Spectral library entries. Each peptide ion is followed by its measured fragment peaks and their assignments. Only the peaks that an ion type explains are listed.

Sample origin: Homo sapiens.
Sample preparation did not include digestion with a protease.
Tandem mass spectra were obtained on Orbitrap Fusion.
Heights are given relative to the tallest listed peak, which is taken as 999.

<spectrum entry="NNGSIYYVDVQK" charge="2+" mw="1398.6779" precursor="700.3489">
<msms>
<peak mz="129.102" intensity="104" ion="y1-H2O"/>
<peak mz="212.067" intensity="213" ion="b2-NH3"/>
<peak mz="228.135" intensity="54" ion="int VQ"/>
<peak mz="229.093" intensity="357" ion="b2"/>
<peak mz="257.161" intensity="101" ion="y2-H2O"/>
<peak mz="258.145" intensity="130" ion="y2-NH3"/>
<peak mz="269.088" intensity="110" ion="b3-NH3"/>
<peak mz="275.172" intensity="116" ion="y2"/>
<peak mz="286.115" intensity="115" ion="b3"/>
<peak mz="299.139" intensity="96" ion="int YY-CO"/>
<peak mz="327.135" intensity="65" ion="int YY"/>
<peak mz="355.136" intensity="279" ion="b4-H2O"/>
<peak mz="374.240" intensity="208" ion="y3"/>
<peak mz="378.165" intensity="212" ion="int YVD"/>
<peak mz="477.235" intensity="80" ion="int YVDV"/>
<peak mz="489.268" intensity="283" ion="y4"/>
<peak mz="541.231" intensity="320" ion="int YYVD"/>
<peak mz="588.337" intensity="291" ion="y5"/>
<peak mz="751.400" intensity="485" ion="y6"/>
<peak mz="914.463" intensity="999" ion="y7"/>
<peak mz="1027.551" intensity="122" ion="y8"/>
<peak mz="1114.577" intensity="114" ion="y9"/>
<peak mz="1171.604" intensity="130" ion="y10"/>
</msms>
</spectrum>
How sure: 99%

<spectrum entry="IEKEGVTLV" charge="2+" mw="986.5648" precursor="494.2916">
<msms>
<peak mz="102.055" intensity="225" ion="Imm-E"/>
<peak mz="118.086" intensity="731" ion="y1"/>
<peak mz="215.139" intensity="999" ion="a2"/>
<peak mz="231.171" intensity="521" ion="y2"/>
<peak mz="240.135" intensity="598" ion="int GVT-H2O"/>
<peak mz="243.134" intensity="330" ion="b2"/>
<peak mz="258.145" intensity="498" ion="int GVT"/>
<peak mz="286.140" intensity="270" ion="int EGV"/>
<peak mz="353.219" intensity="214" ion="b3-H2O"/>
<peak mz="369.177" intensity="456" ion="int EKE-H2O"/>
<peak mz="371.229" intensity="371" ion="b3"/>
<peak mz="387.188" intensity="358" ion="int EKE"/>
<peak mz="414.236" intensity="279" ion="int KEGV"/>
<peak mz="472.277" intensity="184" ion="a4"/>
<peak mz="482.262" intensity="306" ion="b4-H2O"/>
<peak mz="500.272" intensity="456" ion="b4"/>
<peak mz="557.295" intensity="145" ion="b5"/>
<peak mz="628.368" intensity="627" ion="a6"/>
<peak mz="638.352" intensity="166" ion="b6-H2O"/>
<peak mz="656.362" intensity="300" ion="b6"/>
<peak mz="729.416" intensity="232" ion="a7"/>
<peak mz="739.400" intensity="874" ion="b7-H2O"/>
<peak mz="745.447" intensity="679" ion="y7"/>
<peak mz="757.410" intensity="809" ion="b7"/>
<peak mz="870.495" intensity="141" ion="b8"/>
<peak mz="874.492" intensity="400" ion="y8"/>
</msms>
</spectrum>
How sure: 99%

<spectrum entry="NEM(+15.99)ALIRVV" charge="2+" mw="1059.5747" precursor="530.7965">
<msms>
<peak mz="102.055" intensity="60" ion="Imm-E"/>
<peak mz="216.098" intensity="162" ion="a2"/>
<peak mz="244.093" intensity="126" ion="b2"/>
<peak mz="373.256" intensity="169" ion="y3"/>
<peak mz="486.341" intensity="392" ion="y4"/>
<peak mz="599.424" intensity="712" ion="y5"/>
<peak mz="670.462" intensity="999" ion="y6"/>
<peak mz="753.501" intensity="568" ion="y7-CH4SO"/>
<peak mz="817.496" intensity="236" ion="y7"/>
</msms>
</spectrum>
How sure: 99%